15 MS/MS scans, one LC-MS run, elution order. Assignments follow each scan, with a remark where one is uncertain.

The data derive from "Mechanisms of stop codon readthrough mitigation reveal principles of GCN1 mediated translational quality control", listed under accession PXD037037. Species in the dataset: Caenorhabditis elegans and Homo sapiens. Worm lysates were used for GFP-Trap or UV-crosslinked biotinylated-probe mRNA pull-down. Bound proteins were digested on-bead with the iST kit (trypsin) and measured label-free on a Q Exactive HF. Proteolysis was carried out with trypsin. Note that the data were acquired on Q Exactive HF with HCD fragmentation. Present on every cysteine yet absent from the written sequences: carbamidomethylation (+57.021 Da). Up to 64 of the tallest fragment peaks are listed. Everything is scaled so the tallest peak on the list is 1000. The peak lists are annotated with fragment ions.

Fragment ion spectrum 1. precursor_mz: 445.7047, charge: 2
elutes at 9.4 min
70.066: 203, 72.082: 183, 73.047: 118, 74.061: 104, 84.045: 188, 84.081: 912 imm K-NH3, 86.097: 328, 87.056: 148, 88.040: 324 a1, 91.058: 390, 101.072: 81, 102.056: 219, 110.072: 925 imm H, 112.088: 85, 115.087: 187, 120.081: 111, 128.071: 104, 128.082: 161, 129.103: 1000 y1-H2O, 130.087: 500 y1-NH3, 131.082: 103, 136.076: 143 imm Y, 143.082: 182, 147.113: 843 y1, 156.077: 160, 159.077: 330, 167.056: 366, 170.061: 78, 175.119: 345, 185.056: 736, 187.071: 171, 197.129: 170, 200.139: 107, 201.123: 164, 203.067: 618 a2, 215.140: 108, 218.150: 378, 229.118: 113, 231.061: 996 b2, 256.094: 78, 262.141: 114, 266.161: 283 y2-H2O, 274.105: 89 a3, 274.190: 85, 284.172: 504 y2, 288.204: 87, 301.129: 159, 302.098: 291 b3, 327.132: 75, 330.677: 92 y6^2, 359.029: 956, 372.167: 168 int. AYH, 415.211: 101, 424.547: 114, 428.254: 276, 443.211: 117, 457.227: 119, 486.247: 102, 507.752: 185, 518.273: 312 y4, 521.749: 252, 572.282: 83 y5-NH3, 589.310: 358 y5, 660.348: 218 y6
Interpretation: DDAAAYHK (confidence 75%) / other (confidence 25%)

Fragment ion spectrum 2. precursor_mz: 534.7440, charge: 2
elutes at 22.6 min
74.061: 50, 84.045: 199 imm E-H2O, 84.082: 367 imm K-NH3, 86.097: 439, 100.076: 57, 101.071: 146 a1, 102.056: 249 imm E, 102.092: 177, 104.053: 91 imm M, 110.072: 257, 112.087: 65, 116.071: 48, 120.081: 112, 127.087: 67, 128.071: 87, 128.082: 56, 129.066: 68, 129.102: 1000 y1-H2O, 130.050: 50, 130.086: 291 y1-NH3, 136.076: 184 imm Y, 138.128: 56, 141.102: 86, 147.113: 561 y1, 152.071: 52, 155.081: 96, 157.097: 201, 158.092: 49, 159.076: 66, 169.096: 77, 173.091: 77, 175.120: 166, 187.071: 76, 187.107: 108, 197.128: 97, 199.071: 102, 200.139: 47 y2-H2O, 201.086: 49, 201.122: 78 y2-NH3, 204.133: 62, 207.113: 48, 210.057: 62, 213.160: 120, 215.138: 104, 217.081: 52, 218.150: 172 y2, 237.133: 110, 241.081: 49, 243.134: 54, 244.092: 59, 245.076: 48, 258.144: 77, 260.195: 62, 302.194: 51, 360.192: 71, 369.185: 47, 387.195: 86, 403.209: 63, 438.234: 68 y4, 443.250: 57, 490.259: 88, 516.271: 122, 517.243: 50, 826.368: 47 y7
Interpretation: QNMEQGYAK (confidence 80%) / other (confidence 20%)

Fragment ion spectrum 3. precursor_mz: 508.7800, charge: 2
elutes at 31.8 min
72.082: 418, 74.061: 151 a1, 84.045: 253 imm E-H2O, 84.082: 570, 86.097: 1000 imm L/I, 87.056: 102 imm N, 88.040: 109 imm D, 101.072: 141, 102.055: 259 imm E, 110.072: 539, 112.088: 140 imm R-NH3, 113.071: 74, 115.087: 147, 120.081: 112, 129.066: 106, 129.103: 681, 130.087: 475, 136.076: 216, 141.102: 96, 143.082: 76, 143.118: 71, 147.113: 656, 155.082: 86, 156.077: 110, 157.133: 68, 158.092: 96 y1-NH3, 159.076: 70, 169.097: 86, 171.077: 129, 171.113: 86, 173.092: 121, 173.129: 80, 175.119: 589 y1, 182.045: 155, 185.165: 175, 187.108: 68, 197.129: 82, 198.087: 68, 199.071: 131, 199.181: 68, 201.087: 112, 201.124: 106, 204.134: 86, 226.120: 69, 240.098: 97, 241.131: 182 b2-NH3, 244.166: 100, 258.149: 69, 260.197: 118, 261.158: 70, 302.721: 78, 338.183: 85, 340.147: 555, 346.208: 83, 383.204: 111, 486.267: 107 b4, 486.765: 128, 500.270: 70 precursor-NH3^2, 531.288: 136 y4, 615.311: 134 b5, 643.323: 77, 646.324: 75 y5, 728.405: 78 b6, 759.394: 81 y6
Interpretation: TRIDELNR (confidence 90%)
PTMs: none
Molecular formula: C41H73N15O15
Theoretical neutral mass: 1015.5411 Da
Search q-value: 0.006
From protein: Rootletin-like coiled-coil domain-containing protein (lfi-1, A0A5E4LWV7)
Protein positions: 740-747
Stretches of unproven order: T1-R2

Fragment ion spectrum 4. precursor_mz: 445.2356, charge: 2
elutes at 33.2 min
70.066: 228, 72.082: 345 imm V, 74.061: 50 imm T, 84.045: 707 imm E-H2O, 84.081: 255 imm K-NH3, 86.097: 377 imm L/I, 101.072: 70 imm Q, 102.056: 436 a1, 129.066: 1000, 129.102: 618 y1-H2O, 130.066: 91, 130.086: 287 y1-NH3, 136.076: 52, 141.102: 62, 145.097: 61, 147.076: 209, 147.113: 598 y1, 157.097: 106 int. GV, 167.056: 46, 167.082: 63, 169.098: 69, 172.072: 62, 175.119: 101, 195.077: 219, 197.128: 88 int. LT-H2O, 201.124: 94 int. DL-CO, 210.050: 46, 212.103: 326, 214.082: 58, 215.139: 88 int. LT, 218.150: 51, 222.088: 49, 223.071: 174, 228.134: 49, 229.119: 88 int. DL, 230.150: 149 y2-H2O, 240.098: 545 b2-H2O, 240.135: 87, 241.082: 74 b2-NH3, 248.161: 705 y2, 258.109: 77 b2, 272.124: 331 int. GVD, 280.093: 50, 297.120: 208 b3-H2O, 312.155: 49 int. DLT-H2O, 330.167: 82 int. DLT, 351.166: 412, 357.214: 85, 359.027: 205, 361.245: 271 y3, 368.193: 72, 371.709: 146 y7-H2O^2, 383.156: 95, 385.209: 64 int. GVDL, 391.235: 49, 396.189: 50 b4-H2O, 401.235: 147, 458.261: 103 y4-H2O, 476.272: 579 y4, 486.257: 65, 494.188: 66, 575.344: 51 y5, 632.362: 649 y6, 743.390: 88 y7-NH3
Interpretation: EQGVDLTK (confidence 99%)
PTMs: none
Molecular formula: C37H64N10O15
Theoretical neutral mass: 888.4553 Da
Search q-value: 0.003
From protein: Heat shock protein hsp-6 (hsp-6, P11141)
Protein positions: 272-279
Stretches of unproven order: E1-Q2

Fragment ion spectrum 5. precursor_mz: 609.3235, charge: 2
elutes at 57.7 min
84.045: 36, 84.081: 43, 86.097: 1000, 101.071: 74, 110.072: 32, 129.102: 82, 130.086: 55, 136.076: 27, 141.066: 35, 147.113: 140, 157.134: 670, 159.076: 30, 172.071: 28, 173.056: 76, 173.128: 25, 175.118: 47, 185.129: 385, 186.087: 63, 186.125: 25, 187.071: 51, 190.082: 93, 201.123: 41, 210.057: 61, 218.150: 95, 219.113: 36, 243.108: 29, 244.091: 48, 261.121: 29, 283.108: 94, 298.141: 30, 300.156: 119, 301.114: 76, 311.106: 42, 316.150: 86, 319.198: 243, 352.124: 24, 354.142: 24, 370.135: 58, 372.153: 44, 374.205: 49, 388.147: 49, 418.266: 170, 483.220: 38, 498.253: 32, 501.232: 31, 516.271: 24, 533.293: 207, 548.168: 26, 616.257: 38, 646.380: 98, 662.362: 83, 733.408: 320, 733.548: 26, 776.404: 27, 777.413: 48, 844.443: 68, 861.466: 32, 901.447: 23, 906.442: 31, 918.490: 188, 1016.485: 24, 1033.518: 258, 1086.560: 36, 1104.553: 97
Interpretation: no reliable match

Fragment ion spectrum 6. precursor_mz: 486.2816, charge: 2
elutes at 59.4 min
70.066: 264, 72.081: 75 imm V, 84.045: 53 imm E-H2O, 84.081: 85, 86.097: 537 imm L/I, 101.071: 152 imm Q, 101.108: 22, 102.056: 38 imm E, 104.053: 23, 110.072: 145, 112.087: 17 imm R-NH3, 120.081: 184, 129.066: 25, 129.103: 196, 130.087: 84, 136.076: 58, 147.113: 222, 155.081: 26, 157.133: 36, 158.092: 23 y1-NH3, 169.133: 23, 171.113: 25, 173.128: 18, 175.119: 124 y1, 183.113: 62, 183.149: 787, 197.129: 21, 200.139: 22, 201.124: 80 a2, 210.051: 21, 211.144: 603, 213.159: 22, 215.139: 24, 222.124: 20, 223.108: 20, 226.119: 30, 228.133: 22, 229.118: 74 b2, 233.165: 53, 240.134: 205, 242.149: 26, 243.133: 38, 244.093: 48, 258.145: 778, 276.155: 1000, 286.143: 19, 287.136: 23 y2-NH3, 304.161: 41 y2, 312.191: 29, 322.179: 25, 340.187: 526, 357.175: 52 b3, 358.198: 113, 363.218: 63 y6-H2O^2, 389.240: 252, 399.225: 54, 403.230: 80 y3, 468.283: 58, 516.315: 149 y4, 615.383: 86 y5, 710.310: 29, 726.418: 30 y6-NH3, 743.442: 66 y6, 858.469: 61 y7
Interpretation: LDQVIVER (confidence 99%)
PTMs: none
Molecular formula: C42H74N12O14
Theoretical neutral mass: 970.5447 Da
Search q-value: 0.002
From protein: Myosin-11 (nmy-1, Q20641)
Protein positions: 881-888
Stretches of unproven order: none

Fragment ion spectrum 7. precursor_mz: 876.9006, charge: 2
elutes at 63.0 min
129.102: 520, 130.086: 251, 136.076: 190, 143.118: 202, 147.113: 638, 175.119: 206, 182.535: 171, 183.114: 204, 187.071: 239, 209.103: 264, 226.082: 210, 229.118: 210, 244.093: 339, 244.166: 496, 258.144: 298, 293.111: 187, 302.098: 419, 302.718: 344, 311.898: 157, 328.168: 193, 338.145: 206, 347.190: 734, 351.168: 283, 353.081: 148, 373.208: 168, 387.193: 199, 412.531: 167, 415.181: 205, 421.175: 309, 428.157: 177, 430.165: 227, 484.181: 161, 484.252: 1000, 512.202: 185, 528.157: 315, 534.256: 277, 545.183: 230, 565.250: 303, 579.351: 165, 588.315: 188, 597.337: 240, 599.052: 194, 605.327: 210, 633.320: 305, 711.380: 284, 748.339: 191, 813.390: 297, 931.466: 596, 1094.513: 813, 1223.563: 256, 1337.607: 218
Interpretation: no peptide assigned

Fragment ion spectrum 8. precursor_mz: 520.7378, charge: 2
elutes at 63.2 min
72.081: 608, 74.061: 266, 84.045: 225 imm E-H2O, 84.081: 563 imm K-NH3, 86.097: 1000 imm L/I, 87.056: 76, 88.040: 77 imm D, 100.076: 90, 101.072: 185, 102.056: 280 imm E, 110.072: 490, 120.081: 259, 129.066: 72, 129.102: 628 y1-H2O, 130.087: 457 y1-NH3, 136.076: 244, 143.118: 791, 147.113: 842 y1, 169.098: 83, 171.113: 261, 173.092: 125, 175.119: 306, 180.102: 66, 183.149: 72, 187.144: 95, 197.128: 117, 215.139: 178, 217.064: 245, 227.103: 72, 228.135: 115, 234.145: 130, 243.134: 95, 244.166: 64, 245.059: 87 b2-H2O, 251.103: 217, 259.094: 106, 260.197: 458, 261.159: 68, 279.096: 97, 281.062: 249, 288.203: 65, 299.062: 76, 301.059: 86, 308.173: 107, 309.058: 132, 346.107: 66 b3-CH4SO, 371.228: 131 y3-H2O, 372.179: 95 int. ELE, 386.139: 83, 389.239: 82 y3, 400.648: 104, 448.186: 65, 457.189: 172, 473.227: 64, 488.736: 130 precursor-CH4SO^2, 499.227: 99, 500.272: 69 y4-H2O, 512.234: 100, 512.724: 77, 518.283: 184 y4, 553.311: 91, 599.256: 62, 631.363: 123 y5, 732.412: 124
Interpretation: M[Oxidation]DM[Oxidation]IELEK (confidence 60%) / M[Oxidation]DM[Oxidation]IEELK (confidence 10%) / other (confidence 30%)
These differ by one swap of neighbours.

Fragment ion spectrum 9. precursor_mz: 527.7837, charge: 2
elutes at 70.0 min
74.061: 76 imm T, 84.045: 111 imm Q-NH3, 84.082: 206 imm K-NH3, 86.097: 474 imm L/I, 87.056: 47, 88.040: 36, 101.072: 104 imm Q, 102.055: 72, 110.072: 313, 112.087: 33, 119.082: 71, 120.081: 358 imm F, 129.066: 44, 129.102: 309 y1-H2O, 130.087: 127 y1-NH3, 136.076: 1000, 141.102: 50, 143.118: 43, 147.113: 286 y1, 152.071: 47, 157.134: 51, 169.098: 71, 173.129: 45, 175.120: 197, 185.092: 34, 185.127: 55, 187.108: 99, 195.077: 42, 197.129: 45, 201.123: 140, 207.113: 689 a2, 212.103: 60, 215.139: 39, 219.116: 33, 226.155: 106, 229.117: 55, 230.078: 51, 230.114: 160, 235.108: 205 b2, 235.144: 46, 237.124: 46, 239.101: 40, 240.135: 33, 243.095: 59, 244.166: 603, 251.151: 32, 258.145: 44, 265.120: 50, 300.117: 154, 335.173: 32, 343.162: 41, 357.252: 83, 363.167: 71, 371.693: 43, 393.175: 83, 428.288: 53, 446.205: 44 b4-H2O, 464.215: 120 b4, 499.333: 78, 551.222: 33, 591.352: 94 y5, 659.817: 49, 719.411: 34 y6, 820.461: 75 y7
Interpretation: FSTQPFSLK (confidence 65%) / other (confidence 35%)

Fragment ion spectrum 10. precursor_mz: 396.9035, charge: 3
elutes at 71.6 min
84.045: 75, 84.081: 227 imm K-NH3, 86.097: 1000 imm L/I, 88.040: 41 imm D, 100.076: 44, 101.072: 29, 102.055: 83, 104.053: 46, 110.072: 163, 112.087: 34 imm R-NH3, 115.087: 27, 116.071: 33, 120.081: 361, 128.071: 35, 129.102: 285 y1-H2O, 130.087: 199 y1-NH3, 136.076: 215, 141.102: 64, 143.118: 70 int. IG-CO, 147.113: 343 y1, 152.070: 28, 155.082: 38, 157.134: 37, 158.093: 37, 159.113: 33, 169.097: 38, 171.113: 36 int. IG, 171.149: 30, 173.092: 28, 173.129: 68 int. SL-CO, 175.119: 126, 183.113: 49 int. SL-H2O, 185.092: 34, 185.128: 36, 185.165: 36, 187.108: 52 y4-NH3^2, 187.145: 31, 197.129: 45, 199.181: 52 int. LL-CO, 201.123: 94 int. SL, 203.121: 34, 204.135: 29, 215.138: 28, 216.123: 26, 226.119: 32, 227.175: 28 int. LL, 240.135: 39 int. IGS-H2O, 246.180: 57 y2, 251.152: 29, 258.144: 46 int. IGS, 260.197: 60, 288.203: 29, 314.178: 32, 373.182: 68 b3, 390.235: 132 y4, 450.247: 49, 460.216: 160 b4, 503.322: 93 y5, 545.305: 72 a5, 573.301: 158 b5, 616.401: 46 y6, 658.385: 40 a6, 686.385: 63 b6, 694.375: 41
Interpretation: RTDSLLIGSVK (confidence 95%)
PTMs: none
Molecular formula: C51H93N15O17
Theoretical neutral mass: 1187.6874 Da
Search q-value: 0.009
From protein: Fatty acid synthase (fasn-1, P91871)
Protein positions: 352-362
Stretches of unproven order: R1-D3, G8-S9

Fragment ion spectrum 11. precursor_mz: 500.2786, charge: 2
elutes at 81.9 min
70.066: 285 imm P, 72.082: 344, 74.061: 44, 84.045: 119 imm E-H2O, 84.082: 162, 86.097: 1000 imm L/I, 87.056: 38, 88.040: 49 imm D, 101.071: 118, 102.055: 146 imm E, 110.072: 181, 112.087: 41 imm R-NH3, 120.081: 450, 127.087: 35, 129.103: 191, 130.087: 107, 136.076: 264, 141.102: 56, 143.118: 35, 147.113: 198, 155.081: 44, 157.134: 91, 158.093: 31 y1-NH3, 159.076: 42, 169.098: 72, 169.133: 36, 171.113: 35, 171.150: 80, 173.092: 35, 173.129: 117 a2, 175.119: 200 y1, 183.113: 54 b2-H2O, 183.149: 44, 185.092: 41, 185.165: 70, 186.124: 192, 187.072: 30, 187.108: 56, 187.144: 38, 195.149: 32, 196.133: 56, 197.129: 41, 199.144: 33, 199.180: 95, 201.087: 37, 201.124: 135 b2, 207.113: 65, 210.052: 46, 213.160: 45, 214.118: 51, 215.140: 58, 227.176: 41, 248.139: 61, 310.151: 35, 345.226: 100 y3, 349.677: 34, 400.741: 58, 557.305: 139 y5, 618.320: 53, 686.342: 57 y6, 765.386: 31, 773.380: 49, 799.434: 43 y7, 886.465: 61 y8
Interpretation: ISIEPDGIR (confidence 95%)
PTMs: none
Molecular formula: C43H74N12O15
Theoretical neutral mass: 998.5397 Da
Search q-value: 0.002
From protein: Vacuolar protein sorting-associated protein 16 homolog (vps-16, Q11182)
Protein positions: 320-328
Stretches of unproven order: P5-D6, G7-I8

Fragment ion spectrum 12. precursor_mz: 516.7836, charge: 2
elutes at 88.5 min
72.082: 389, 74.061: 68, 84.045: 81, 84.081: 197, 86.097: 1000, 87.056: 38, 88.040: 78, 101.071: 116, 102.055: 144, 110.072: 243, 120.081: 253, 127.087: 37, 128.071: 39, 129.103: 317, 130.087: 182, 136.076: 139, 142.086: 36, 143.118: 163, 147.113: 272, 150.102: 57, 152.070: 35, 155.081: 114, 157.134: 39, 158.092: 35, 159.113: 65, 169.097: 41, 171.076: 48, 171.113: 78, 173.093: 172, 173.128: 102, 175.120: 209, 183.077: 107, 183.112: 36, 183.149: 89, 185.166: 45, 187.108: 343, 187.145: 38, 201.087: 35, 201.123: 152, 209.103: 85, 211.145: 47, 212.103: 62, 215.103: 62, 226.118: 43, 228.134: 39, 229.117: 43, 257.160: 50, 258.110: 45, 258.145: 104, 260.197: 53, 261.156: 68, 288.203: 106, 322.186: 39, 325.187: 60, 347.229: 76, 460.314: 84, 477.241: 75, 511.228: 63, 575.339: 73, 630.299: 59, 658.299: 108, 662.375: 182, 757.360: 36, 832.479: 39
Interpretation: no confident match

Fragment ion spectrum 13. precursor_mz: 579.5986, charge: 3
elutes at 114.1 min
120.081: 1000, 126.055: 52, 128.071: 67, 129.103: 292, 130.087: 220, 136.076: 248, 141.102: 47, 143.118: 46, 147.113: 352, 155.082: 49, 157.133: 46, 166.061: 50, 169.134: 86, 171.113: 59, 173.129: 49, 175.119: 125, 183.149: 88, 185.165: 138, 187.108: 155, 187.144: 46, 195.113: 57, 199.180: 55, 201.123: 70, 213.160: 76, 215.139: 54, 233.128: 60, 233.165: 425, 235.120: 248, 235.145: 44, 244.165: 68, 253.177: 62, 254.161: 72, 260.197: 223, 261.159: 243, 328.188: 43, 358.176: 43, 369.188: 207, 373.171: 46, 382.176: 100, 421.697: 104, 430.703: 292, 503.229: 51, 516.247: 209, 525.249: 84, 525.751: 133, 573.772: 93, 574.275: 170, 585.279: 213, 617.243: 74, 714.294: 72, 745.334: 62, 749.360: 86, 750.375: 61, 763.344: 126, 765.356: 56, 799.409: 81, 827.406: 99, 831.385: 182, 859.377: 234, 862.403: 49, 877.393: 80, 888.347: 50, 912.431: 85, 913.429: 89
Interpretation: no reliable match

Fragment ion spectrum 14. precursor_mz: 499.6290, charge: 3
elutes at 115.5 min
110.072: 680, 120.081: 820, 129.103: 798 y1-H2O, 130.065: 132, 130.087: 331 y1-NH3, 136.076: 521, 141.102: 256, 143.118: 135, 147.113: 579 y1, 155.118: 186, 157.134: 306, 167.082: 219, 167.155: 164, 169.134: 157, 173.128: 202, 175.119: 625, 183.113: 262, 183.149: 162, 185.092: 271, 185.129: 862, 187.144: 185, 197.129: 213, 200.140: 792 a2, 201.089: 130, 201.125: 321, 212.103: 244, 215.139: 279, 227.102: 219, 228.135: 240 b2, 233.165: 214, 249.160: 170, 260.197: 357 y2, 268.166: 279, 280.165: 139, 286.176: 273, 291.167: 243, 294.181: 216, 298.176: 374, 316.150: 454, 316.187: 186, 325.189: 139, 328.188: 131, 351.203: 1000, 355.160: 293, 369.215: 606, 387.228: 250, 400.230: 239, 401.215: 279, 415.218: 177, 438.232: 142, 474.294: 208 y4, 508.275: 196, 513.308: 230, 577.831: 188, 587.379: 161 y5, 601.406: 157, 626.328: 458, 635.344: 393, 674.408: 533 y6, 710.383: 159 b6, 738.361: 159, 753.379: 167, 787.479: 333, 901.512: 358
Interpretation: NLKPEQISLDVLK (confidence 98%)
PTMs: none
Molecular formula: C67H117N17O21
Theoretical neutral mass: 1495.8610 Da
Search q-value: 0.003
From protein: Chorein N-terminal domain-containing protein (C44H4.4, G5EE16)
Protein positions: 19-31
Stretches of unproven order: N1-L2, K3-Q6, D10-V11

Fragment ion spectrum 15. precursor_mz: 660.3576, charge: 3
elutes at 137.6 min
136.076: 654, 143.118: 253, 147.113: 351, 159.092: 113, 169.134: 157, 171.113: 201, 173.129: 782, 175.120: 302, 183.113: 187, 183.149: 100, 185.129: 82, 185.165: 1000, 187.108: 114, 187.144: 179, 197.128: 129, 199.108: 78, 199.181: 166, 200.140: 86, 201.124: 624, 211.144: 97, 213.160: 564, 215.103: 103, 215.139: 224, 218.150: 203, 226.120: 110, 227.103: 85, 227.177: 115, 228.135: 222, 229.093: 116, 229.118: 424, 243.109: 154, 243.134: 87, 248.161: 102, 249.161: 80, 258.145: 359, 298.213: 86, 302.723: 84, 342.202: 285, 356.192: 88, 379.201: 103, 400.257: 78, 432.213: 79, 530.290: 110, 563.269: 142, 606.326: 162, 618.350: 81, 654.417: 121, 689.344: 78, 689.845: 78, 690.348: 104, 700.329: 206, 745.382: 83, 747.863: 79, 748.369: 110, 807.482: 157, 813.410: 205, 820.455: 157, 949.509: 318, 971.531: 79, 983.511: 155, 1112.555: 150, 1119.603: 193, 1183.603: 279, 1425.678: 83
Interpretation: not identified